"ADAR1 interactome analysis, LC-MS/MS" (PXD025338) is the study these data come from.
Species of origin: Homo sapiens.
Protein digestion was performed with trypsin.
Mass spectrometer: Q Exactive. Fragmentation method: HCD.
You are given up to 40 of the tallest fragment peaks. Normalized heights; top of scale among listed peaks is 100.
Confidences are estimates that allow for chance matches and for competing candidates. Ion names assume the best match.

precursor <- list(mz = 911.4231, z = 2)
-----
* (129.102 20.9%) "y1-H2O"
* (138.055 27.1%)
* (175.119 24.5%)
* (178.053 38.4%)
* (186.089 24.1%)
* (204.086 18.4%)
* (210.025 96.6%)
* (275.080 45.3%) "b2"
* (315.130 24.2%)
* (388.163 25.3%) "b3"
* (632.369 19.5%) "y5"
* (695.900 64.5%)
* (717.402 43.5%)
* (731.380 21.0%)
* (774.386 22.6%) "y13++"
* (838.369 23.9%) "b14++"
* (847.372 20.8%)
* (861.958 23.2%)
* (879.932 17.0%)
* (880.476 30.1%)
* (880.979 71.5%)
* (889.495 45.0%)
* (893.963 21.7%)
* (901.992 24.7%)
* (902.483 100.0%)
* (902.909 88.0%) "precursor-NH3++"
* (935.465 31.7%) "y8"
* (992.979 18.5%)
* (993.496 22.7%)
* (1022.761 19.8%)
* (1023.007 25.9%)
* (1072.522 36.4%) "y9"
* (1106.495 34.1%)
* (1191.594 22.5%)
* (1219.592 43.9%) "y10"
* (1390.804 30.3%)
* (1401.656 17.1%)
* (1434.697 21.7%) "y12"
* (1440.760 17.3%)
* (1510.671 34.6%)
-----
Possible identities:
- NC[+57.0215]LTNFHGMDLTRDK, 0.99
Modified residues: carbamidomethylation on C2 | Molecular formula: C75H120N24O25S2 | Calculated mass: 1820.8298 Da | Mass error: +1.0 ppm | Bond coverage: 7 of 14